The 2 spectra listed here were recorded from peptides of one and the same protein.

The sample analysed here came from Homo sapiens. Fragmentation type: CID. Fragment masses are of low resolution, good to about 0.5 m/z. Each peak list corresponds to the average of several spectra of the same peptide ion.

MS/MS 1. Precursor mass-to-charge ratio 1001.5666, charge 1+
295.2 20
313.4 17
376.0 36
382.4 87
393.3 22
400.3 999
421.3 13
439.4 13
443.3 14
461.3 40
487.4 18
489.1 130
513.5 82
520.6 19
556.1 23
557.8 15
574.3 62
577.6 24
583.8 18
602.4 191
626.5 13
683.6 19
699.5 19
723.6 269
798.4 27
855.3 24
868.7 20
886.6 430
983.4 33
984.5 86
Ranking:
  DYPLIPVGK, probability 99%
Fragment matches:
295.2 20 unassigned
313.4 17 unassigned
376.0 36 unassigned
382.4 87 unassigned
393.3 22 unassigned
400.3 999 y4+
421.3 13 unassigned
439.4 13 unassigned
443.3 14 unassigned
461.3 40 a4+
487.4 18 unassigned
489.1 130 b4+
513.5 82 y5+
520.6 19 unassigned
556.1 23 unassigned
557.8 15 unassigned
574.3 62 unassigned
577.6 24 unassigned
583.8 18 unassigned
602.4 191 b5+
626.5 13 unassigned
683.6 19 unassigned
699.5 19 unassigned
723.6 269 y7+
798.4 27 unassigned
855.3 24 unassigned
868.7 20 unassigned
886.6 430 y8+
983.4 33 unassigned
984.5 86 precursor-NH3+

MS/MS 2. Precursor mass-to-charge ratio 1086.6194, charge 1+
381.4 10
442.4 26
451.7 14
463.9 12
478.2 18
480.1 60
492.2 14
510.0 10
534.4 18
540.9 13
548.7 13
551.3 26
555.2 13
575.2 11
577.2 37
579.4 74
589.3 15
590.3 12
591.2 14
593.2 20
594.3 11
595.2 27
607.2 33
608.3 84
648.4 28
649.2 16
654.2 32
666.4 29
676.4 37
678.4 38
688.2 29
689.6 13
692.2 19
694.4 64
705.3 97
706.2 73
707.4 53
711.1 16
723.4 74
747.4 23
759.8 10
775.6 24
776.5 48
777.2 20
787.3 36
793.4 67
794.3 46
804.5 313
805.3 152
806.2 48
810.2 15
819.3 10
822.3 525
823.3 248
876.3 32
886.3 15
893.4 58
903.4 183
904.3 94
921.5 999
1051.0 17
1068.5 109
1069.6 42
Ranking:
  GPLLVQDVVF, probability 99%
Fragment matches:
381.4 10 unassigned
442.4 26 unassigned
451.7 14 unassigned
463.9 12 unassigned
478.2 18 unassigned
480.1 60 unassigned
492.2 14 unassigned
510.0 10 unassigned
534.4 18 unassigned
540.9 13 unassigned
548.7 13 unassigned
551.3 26 unassigned
555.2 13 unassigned
575.2 11 unassigned
577.2 37 unassigned
579.4 74 unassigned
589.3 15 unassigned
590.3 12 unassigned
591.2 14 unassigned
593.2 20 unassigned
594.3 11 unassigned
595.2 27 unassigned
607.2 33 unassigned
608.3 84 b6+
648.4 28 unassigned
649.2 16 unassigned
654.2 32 unassigned
666.4 29 unassigned
676.4 37 unassigned
678.4 38 unassigned
688.2 29 unassigned
689.6 13 unassigned
692.2 19 unassigned
694.4 64 unassigned
705.3 97 b7-H2O+
706.2 73 unassigned
707.4 53 unassigned
711.1 16 unassigned
723.4 74 unassigned
747.4 23 unassigned
759.8 10 unassigned
775.6 24 unassigned
776.5 48 unassigned
777.2 20 unassigned
787.3 36 unassigned
793.4 67 unassigned
794.3 46 unassigned
804.5 313 b8-H2O+
805.3 152 unassigned
806.2 48 unassigned
810.2 15 unassigned
819.3 10 unassigned
822.3 525 b8+
823.3 248 b8+ 13C
876.3 32 unassigned
886.3 15 unassigned
893.4 58 unassigned
903.4 183 b9-H2O+
904.3 94 b9-H2O+ 13C
921.5 999 b9+
1051.0 17 unassigned
1068.5 109 precursor-H2O+
1069.6 42 unassigned

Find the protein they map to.
Catalase (CAT, P04040).

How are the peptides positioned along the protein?
GPLLVQDVVF (48-57), DYPLIPVGK (307-315).

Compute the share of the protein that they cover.
That is 19 of 527 residues, so 4%.